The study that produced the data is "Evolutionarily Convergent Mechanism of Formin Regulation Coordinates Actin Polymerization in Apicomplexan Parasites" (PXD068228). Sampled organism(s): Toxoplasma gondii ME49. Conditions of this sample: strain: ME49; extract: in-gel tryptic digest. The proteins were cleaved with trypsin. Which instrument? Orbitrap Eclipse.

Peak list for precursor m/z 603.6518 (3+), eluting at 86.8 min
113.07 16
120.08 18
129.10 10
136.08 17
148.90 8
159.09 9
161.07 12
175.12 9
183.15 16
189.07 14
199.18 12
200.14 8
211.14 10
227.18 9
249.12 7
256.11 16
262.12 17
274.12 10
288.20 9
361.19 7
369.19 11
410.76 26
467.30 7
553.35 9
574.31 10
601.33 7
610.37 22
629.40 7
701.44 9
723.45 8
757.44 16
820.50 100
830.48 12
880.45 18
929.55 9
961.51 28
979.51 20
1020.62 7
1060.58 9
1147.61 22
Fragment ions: 961.51 [y9]; 1060.58 [y10 +V]; 1147.61 [y11 +S]; 574.31 [y11++]; 189.07 [b2 +GM]; 129.10 [y1-H2O]; 200.14 [y2-H2O]; 161.07 [a2]; 120.08 [immonium F]
Potential peptides:
- GMVFNISVGFSHLTTAK (90%)
PTMs: none | Backbone bonds with an ion: 4 of 16 | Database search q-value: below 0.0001 | Taxon: Toxoplasma gondii | Measured neutral mass: 1807.934 Da | Order not shown by the fragments: G1-M2, V3-I6, G9-K17